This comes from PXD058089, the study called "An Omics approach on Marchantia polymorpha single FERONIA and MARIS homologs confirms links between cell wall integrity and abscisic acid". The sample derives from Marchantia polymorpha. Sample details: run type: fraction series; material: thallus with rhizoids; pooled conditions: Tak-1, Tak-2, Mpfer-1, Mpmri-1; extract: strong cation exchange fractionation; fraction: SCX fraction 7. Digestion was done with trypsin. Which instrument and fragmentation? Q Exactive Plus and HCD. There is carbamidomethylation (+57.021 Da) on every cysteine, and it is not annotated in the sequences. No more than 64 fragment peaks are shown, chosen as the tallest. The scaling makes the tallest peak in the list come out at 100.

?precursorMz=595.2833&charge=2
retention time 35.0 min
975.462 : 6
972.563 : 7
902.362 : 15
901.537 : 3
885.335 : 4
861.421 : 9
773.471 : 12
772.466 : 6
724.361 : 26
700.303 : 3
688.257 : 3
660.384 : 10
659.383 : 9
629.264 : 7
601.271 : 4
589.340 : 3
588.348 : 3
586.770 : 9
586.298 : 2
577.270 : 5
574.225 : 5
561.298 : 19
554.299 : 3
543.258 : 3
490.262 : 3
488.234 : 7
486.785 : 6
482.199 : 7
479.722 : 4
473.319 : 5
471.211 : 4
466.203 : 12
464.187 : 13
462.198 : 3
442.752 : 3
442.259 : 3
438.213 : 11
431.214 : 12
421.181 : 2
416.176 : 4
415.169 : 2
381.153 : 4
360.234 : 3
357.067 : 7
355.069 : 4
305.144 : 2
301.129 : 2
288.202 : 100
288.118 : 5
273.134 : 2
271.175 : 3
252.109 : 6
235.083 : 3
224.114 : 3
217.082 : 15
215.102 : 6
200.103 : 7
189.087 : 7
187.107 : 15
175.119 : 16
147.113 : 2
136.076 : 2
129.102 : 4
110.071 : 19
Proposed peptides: {"DVNHYASDIR": "near certain"}
PTMs: none
Formula: C50H76N16O18
Calculated monoisotopic mass: 1188.5523 Da
Mass error: -0.3 ppm
Share of listed intensity explained: 62%
Cleavages seen: 7 of 9
Protein's organism: Marchantia polymorpha
Neutral mass: 1188.552 Da
Order not fixed by the main ion series: D1-V2, S7-D8
Ion assignments: Imm-H 110.071, Imm-Y 136.076, y1 175.119, a2 187.107, b2 215.102, int(NH-CO) 224.114, int(NH) 252.109, y2-NH3 271.175, int(HY-CO) 273.134, y2 288.202, int(HY) 301.129, int(NHY) 415.169, y7++ 431.214, b4 466.203, y8-NH3++ 479.722, y8++ 488.234, y4 490.262, y5 561.298, parent-NH3++ 586.770, a5 601.271, b5 629.264, b6 700.303, y6 724.361, y7 861.421, b8-NH3 885.335, b8 902.362, y8 975.462
Likely co-fragmented peptide: SEAQLADIGKR/2 at m/z 594.32, with b2 217.082, b3 288.118, y3 360.234, b4 416.176, y4 473.319, y5 588.348, y6 659.383, y7 772.466